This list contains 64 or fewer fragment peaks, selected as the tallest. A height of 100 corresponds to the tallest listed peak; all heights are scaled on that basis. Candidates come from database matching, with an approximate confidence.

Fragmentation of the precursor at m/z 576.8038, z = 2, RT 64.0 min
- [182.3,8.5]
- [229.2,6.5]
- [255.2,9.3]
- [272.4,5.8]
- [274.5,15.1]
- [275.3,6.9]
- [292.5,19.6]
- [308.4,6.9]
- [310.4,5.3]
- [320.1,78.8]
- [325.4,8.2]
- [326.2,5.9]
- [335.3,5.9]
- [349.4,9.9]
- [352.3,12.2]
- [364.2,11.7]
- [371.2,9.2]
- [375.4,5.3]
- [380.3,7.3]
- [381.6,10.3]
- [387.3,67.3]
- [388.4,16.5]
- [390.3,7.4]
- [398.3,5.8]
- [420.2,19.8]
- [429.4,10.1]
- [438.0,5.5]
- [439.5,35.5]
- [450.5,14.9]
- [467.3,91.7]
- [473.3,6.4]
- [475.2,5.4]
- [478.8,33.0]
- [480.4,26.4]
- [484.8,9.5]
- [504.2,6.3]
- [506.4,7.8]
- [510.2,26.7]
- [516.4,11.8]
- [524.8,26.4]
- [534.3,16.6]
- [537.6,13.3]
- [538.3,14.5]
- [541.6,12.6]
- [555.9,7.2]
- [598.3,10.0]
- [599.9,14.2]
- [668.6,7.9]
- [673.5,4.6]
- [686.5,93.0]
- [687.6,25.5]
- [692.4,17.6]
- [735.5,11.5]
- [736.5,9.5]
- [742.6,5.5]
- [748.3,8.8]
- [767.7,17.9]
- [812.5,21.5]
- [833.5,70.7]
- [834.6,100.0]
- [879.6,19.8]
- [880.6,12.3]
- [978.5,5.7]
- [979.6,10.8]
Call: DGFFIGELVR (50%) / DGFFLGELVR (50%)
Annotated peaks (top candidate): y6 (686.5), b4 (467.3), b3 (320.1), y7 (833.5), y3 (387.3), y6 13C (687.6), b8 (879.6), y3 13C (388.4), b8 13C (880.6), y4 (516.4), b7-H2O (748.3), y6-H2O (668.6), b9 (978.5)

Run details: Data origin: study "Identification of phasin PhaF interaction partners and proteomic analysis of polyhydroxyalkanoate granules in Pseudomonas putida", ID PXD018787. Species: Pseudomonas putida KT2440. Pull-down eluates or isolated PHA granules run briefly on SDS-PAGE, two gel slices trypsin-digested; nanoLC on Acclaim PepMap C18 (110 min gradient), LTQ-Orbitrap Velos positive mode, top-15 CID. Recorded for this sample: strain: KT2440; material: PHA granules; medium: M63 nitrogen-limited minimal medium with 15 mM sodium octanoate; time: 24 hours; extract: sucrose gradient granule isolation. Enzyme: trypsin. Fragmentation was carried out by CID, with LTQ Orbitrap Velos as the instrument. Low-resolution MS/MS; allow 0.5 m/z on fragment masses.